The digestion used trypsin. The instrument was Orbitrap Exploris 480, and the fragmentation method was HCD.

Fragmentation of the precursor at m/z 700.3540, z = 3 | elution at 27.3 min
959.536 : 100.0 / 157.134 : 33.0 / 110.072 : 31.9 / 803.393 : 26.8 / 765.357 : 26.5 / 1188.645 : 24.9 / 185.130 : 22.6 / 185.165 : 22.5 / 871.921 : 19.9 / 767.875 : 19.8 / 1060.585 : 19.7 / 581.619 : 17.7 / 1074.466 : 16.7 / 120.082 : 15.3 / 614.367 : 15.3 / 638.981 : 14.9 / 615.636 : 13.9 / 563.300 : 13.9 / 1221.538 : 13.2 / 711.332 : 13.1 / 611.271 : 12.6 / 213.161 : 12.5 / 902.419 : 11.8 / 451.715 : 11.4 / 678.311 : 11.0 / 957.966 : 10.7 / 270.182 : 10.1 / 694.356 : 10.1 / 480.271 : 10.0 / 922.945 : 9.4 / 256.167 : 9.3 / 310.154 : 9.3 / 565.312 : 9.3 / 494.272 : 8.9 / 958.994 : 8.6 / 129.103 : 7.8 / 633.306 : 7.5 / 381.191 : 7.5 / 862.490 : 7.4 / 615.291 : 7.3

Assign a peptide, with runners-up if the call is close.
AIATHALSIFGDHSDVMSAR
Probability correct: 0.99

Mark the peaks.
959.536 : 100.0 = ? / 157.134 : 33.0 = a_2 / 110.072 : 31.9 = imm. H / 803.393 : 26.8 = y_15++ / 765.357 : 26.5 = y_7 / 1188.645 : 24.9 = ? / 185.130 : 22.6 = b_2 / 185.165 : 22.5 = ? / 871.921 : 19.9 = y_16++ / 767.875 : 19.8 = y_14++ / 1060.585 : 19.7 = ? / 581.619 : 17.7 = ? / 1074.466 : 16.7 = y_10 / 120.082 : 15.3 = imm. F / 614.367 : 15.3 = ? / 638.981 : 14.9 = y_18+++ / 615.636 : 13.9 = ? / 563.300 : 13.9 = y_5 / 1221.538 : 13.2 = y_11 / 711.332 : 13.1 = y_13++ / 611.271 : 12.6 = y_11++ / 213.161 : 12.5 = ? / 902.419 : 11.8 = y_8 / 451.715 : 11.4 = y_8++ / 678.311 : 11.0 = ? / 957.966 : 10.7 = y_18++ / 270.182 : 10.1 = ? / 694.356 : 10.1 = precursor-H2O+++ / 480.271 : 10.0 = ? / 922.945 : 9.4 = ? / 256.167 : 9.3 = b_3 / 310.154 : 9.3 = internal ATH / 565.312 : 9.3 = b_6 / 494.272 : 8.9 = b_5 / 958.994 : 8.6 = ? / 129.103 : 7.8 = ? / 633.306 : 7.5 = ? / 381.191 : 7.5 = internal ATHA / 862.490 : 7.4 = ? / 615.291 : 7.3 = ?
Probably co-isolated: LVGATPFTPATGLR/2 at m/z 700.90, with b_2 213.161, b_3 270.182, y_6 614.367, y_9 959.536, y_10 1060.585, y_12 1188.645